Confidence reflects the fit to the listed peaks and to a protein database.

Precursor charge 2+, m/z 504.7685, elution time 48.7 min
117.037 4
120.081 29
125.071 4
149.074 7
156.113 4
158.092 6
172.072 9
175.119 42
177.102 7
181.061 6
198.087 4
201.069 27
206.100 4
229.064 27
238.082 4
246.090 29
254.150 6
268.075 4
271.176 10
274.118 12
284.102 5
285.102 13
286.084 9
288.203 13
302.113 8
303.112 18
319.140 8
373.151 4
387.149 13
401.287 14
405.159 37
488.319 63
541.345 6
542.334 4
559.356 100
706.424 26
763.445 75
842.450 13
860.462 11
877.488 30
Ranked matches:
- MNGFASLLR, probability 99%
Modifications: none
Elemental formula: C44H73N13O12S
Calculated monoisotopic mass: 1007.5222 Da
Precursor error: +0.2 ppm
Intensity explained: 76%
Bonds covered: 8 of 8
Protein match: Collectin-10 (COLEC10, Q9Y6Z7)
Location: 1-9
Annotation: 120.081: imm(F), 158.092: y1-NH3, 172.072: internal NG, 175.119: y1, 229.064: b2-NH3, 246.090: b2, 271.176: y2-NH3, 285.102: b3-H2O, 286.084: b3-NH3, 288.203: y2, 303.112: b3, 319.140: internal NGF, 401.287: y3, 488.319: y4, 541.345: y5-H2O, 542.334: y5-NH3, 559.356: y5, 706.424: y6, 763.445: y7, 860.462: y8-NH3, 877.488: y8

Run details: Organism: Homo sapiens. The digestion used trypsin. Fragmented by HCD.